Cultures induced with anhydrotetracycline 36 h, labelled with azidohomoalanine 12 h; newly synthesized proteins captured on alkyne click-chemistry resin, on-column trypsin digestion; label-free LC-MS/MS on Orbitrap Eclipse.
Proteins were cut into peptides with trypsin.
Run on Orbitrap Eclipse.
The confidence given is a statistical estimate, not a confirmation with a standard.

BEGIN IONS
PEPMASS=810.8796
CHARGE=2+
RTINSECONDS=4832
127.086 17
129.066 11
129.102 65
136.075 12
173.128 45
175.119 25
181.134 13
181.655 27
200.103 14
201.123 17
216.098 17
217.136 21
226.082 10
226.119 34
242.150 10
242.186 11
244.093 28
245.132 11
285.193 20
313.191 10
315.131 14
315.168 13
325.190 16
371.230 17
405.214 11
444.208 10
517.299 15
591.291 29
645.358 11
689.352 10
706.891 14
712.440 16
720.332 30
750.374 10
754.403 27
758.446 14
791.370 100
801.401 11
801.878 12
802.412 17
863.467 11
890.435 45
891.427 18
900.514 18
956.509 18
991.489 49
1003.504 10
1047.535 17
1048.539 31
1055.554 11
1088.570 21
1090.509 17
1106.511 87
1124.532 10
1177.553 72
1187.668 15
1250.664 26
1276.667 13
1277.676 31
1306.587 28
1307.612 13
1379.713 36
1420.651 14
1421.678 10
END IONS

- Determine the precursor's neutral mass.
  The expression (m/z − 1.00728) × 2 evaluates to 1619.745 Da.

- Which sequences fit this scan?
  1) SLNEADTVAEWTER (confidence 0.99)

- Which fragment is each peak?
  173.13: a(2); 175.12: y(1); 201.12: b(2); 216.10: int NE-CO; 226.08: int NE-H2O; 244.09: int NE; 315.13: int NEA; 315.17: b(3); 405.21: y(3); 444.21: b(4); 591.29: y(4); 720.33: y(5); 791.37: y(6); 801.88: parent-H2O++; 890.44: y(7); 991.49: y(8); 1106.51: y(9); 1177.55: y(10); 1306.59: y(11); 1420.65: y(12)
Likely also present: IKESEYLLQLQEK, 2+, precursor 810.95. Ions: 242.19: b(2); 371.23: b(3); 517.30: y(4); 645.36: y(5); 758.45: y(6); 1250.66: y(10); 1379.71: y(11)